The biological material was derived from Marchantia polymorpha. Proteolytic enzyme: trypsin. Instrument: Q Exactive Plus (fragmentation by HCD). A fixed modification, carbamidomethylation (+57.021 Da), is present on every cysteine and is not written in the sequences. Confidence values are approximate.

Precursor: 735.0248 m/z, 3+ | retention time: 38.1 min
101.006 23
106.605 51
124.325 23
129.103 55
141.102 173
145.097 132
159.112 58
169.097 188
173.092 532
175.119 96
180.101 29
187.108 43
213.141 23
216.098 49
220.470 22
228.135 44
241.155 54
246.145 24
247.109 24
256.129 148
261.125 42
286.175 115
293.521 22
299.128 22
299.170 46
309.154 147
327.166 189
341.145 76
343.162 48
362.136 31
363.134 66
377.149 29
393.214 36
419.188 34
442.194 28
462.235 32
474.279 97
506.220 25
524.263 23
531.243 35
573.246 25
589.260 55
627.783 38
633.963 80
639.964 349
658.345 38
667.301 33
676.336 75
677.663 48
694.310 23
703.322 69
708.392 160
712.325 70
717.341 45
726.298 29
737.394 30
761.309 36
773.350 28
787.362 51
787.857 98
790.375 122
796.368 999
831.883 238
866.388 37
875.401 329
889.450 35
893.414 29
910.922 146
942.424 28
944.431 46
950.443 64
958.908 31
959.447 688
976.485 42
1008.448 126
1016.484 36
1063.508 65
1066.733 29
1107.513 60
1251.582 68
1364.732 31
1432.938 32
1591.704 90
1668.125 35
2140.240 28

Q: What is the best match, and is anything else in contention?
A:
- TALPASAPAGDTSSSVNSDGNKR (0.99)

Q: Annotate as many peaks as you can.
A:
int. PA-CO: 141.102
a2: 145.097
int. SV-CO: 159.112
int. PA: 169.097
b2: 173.092
y1: 175.119
int. SV: 187.108
int. PAS: 256.129
b3: 286.175
int. PASA: 327.166
int. PAGD: 341.145
int. PAGDT: 442.194
y4: 474.279
y20+++: 639.964
y6: 676.336
y21+++: 677.663
y14-H2O++: 703.322
y14++: 712.325
y7-NH3: 773.350
y16-H2O++: 787.362
y16-NH3++: 787.857
y7: 790.375
y16++: 796.368
y17++: 831.883
y18-H2O++: 866.388
y18++: 875.401
y8: 889.450
y19++: 910.922
y20-H2O++: 950.443
y20++: 959.447
y9: 976.485
y10: 1063.508
y12: 1251.582
y16: 1591.704